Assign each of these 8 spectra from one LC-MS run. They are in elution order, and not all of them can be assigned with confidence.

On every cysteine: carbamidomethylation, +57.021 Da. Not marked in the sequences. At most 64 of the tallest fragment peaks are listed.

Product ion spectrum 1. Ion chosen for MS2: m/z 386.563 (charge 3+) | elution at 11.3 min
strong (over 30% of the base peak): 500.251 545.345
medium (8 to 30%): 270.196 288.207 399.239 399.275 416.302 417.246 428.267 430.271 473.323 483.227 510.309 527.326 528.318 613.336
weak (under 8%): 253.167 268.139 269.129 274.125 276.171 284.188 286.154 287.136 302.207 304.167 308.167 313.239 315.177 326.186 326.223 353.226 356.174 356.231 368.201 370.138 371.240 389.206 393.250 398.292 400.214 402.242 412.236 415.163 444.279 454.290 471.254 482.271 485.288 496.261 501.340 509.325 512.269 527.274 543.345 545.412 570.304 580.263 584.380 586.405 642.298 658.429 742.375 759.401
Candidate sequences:
1. ASRANLRELK (very weak)
Fragment ions: 315.18 is b3; 368.20 is b4-H2O; 483.23 is b5-NH3; 500.25 is b5; 527.33 is y4-H2O; 528.32 is y4-NH3; 545.35 is y4; 613.34 is b6; 658.43 is y5

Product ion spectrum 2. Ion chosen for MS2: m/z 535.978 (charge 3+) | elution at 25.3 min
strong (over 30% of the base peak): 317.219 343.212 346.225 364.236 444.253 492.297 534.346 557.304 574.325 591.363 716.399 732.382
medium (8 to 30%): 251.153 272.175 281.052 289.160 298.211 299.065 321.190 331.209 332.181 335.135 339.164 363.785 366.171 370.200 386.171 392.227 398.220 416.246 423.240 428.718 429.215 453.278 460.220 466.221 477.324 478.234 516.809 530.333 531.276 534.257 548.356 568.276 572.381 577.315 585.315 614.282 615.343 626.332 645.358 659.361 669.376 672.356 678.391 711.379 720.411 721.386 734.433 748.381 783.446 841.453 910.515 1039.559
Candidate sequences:
1. HLLLAVRNDQELGK (strong)
Formula: C70H120N22O21
Share of listed intensity explained: 28%
Fragment ions: 251.15 is b2; 317.22 is y3; 346.23 is b3-H2O; 364.24 is b3; 477.32 is b4; 516.81 is b9^2; 548.36 is b5; 557.30 is y5-NH3; 574.33 is y5; 645.36 is b11^2; 678.39 is y12^2

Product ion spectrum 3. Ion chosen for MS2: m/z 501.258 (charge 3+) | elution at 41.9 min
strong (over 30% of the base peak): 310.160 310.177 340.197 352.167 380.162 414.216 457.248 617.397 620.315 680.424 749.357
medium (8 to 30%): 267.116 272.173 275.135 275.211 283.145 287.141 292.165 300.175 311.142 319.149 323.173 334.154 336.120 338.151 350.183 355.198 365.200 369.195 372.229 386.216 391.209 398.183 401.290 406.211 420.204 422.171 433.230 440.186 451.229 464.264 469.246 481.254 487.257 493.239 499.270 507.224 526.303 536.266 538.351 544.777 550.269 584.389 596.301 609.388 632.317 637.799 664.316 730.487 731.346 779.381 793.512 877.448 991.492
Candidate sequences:
1. NLWPNKEYFYK (very strong)
Formula: C74H100N16O18
Share of listed intensity explained: 38%
Fragment ions: 292.17 is y2-H2O; 310.18 is y2; 340.20 is int. PNK; 386.22 is a3; 398.18 is int. WPN; 414.22 is b3; 422.17 is int. EYF-H2O; 440.19 is int. EYF; 457.25 is y3; 469.25 is int. PNKE; 536.27 is y8-NH3^2; 544.78 is y8^2; 620.32 is y4; 731.35 is y5-H2O; 749.36 is y5; 779.38 is int. PNKEYF; 877.45 is y6; 991.49 is y7

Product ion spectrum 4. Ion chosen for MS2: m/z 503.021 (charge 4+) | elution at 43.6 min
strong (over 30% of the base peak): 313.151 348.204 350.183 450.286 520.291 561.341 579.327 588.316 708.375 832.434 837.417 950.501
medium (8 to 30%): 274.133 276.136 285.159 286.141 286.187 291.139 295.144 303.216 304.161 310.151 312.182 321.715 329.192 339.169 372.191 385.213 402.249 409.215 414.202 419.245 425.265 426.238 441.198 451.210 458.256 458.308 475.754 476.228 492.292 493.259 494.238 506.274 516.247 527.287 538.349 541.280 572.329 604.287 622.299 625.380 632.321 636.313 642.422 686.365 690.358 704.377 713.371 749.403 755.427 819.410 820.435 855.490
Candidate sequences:
1. NLPLHATPSQLEEEFKR (strong)
Formula: C89H141N25O28
Share of listed intensity explained: 45%
Fragment ions: 286.14 is int. TPS; 286.19 is y2-NH3; 295.14 is int. PSQ-H2O; 303.22 is y2; 310.15 is int. HAT; 313.15 is int. PSQ; 348.20 is int. PLH; 414.20 is int. TPSQ; 419.25 is int. PLHA; 426.24 is int. PSQL; 450.29 is y3; 475.75 is y7^2; 520.29 is int. PLHAT; 579.33 is y4; 690.36 is y5-H2O; 708.38 is y5; 819.41 is y6-H2O; 837.42 is y6; 950.50 is y7

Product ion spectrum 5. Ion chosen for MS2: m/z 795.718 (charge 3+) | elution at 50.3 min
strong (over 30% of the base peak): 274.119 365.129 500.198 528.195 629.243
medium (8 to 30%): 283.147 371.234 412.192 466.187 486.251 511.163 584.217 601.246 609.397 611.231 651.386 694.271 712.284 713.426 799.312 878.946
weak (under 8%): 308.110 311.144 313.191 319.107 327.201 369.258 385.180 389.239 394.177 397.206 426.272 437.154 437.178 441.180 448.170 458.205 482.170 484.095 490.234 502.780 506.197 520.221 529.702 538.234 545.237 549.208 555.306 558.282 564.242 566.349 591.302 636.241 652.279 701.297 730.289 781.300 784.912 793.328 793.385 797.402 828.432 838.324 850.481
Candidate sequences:
1. GCFYTTSGGLQSFEHPLNELK (strong)
Formula: C106H157N27O34S
Share of listed intensity explained: 52%
Fragment ions: 308.11 is int. CF; 365.13 is b3; 371.23 is y3-H2O; 389.24 is y3; 486.25 is y4-NH3; 500.20 is a4; 528.20 is b4; 601.25 is a5; 611.23 is b5-H2O; 629.24 is b5; 712.28 is b6-H2O; 713.43 is y6; 730.29 is b6; 784.91 is y14^2; 799.31 is b7-H2O; 828.43 is y15^2; 850.48 is y7; 878.95 is y16^2

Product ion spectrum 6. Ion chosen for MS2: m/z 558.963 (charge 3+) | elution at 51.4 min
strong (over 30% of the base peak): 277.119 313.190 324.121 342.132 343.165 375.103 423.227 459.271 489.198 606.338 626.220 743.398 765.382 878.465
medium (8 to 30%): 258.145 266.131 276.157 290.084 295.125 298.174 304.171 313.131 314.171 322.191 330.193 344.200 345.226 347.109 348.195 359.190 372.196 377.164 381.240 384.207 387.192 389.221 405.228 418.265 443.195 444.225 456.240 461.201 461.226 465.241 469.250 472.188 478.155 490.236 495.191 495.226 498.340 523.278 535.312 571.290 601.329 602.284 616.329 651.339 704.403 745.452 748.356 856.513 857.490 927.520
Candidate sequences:
1. ETEFLQALHFNAVR (strong)
Formula: C76H115N21O22
Share of listed intensity explained: 32%
Fragment ions: 313.19 is int. LQA; 322.19 is int. ALH; 342.13 is b3-H2O; 345.23 is y3; 389.22 is int. FLQ; 459.27 is y4; 489.20 is b4-H2O; 602.28 is b5-H2O; 606.34 is y5; 743.40 is y6; 748.36 is b6; 927.52 is y8

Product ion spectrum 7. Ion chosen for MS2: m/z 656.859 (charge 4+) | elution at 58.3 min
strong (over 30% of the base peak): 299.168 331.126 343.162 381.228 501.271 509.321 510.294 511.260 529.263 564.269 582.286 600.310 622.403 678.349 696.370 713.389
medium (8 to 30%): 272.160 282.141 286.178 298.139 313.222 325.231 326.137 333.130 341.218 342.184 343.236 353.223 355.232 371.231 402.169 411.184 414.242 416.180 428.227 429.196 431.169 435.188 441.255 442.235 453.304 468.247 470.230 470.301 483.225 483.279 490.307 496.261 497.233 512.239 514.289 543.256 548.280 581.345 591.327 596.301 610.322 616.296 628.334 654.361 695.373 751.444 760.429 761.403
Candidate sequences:
1. ALSVDNLVSENALTFADLEIKPHK (strong)
Formula: C117H190N30O38
Share of listed intensity explained: 39%
Fragment ions: 272.16 is b3; 286.18 is int. ALT; 331.13 is int. SEN; 343.16 is int. DNL; 343.24 is a4; 353.22 is b4-H2O; 371.23 is b4; 381.23 is y3; 416.18 is int. SVDN; 435.19 is int. TFAD; 468.25 is b5-H2O; 509.32 is y4; 582.29 is b6-H2O; 600.31 is b6; 622.40 is y5; 695.37 is b7-H2O; 696.37 is b7-NH3; 713.39 is b7; 751.44 is y6

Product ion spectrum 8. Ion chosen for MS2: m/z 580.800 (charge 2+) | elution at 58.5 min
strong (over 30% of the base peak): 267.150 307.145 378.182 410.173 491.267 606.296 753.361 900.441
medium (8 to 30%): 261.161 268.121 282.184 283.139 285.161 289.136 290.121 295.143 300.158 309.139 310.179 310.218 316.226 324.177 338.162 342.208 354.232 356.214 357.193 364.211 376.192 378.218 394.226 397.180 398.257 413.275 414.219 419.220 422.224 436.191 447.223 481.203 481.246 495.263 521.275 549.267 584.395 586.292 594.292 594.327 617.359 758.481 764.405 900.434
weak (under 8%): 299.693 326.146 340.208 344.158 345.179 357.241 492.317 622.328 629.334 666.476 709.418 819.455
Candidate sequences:
1. LFFFDLACK (very strong)
Formula: C57H81N11O13S
Share of listed intensity explained: 46%
Fragment ions: 261.16 is b2; 289.14 is y2-H2O; 290.12 is y2-NH3; 300.16 is int. DLA; 307.15 is y2; 378.18 is y3; 410.17 is int. FFD; 447.22 is int. FDLA; 491.27 is y4; 606.30 is y5; 753.36 is y6; 900.43 is y7

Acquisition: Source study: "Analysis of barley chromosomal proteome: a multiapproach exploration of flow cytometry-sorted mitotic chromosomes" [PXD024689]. This one is from Hordeum vulgare. Formaldehyde-fixed flow-sorted chromosomes were decrosslinked by heat, DNA digested by nuclease, proteins digested with trypsin in-gel or in-solution, peptides fractionated by SCX or reversed-phase microgradient, then nanoLC-MS/MS on a maXis UHR-Q-TOF, top-5 data-dependent CID. Sample details: strain: Morex. Proteolysis was carried out with trypsin. The peptides were measured on maXis.